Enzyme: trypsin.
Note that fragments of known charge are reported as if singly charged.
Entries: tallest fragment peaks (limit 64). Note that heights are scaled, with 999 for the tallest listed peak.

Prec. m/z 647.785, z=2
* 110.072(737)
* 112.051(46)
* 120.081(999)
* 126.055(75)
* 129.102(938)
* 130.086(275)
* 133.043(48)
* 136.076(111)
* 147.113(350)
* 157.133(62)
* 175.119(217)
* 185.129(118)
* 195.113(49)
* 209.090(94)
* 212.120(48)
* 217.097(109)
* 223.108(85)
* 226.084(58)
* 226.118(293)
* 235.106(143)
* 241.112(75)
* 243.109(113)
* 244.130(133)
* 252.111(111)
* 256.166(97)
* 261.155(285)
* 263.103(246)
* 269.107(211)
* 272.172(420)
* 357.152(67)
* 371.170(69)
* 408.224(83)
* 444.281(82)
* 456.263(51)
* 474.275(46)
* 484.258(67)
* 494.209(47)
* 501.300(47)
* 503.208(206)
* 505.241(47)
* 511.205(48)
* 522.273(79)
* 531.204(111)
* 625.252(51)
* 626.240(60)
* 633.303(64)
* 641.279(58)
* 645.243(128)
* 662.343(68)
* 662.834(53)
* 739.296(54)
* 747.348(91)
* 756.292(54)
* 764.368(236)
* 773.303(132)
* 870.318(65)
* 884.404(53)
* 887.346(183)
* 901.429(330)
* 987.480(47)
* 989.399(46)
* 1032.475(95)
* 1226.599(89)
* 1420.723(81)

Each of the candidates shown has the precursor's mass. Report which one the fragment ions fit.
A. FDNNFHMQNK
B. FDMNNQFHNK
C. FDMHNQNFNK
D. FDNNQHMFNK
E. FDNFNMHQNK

Select C (FDMHNQNFNK). Number of matched b and y ions: 4 for A, 5 for B, 12 for C, 7 for D and 4 for E.

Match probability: 99%
Annotated peaks: 110.072: immonium H; 120.081: immonium F; 129.102: y_1-H2O; 130.086: y_1-NH3; 147.113: y_1; 235.106: a_2; 241.112: internal MH-CO; 243.109: internal NQ; 244.130: y_2-NH3; 252.111: internal HN; 261.155: y_2; 263.103: b_2; 269.107: internal MH; 357.152: internal NQN; 408.224: y_3; 494.209: internal HNQN; 503.208: a_4; 505.241: y_4-NH3; 511.205: internal MHNQ; 522.273: y_4; 531.204: b_4; 633.303: y_5-NH3; 645.243: b_5; 747.348: y_6-NH3; 764.368: y_6; 773.303: b_6; 870.318: b_7-NH3; 884.404: y_7-NH3; 887.346: b_7; 901.429: y_7; 1032.475: y_8